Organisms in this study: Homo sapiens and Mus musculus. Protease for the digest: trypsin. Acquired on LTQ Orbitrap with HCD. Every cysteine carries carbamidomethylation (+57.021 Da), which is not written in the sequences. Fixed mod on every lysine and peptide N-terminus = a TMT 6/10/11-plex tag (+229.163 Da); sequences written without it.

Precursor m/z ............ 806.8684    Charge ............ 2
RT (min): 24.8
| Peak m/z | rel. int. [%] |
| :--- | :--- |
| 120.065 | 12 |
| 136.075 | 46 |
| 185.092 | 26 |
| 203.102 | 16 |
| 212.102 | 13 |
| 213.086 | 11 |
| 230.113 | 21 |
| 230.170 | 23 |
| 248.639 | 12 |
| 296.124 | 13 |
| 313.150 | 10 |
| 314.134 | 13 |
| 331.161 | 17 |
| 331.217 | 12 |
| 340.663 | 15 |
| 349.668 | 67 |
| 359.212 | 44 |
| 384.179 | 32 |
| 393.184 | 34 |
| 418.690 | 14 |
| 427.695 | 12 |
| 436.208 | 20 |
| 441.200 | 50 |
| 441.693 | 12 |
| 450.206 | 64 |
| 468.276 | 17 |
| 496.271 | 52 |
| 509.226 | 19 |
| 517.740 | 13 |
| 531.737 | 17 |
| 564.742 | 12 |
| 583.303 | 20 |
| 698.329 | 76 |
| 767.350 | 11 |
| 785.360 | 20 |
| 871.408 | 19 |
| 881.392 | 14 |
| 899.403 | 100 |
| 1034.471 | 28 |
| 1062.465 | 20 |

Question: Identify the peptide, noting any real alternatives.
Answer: EHSDSNYTTQTT
Posterior probability: 0.99

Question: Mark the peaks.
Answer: 120.065 (y1+) | 136.075 (imm. Y) | 203.102 (y2-H2O+) | 212.102 (internal TQ-H2O) | 230.113 (internal TQ) | 230.170 (tag ion) | 331.161 (y3-H2O+) | 331.217 (a1+) | 359.212 (b1+) | 441.200 (b6-H2O++) | 441.693 (b6-NH3++) | 450.206 (b6++) | 468.276 (a2+) | 496.271 (b2+) | 531.737 (b7++) | 583.303 (b3+) | 698.329 (b4+) | 767.350 (b5-H2O+) | 785.360 (b5+) | 871.408 (a6+) | 881.392 (b6-H2O+) | 899.403 (b6+) | 1034.471 (a7+) | 1062.465 (b7+)

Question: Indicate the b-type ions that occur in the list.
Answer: b1, b2, b3, b4, b5, b6 and b7.

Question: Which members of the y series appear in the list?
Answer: y1.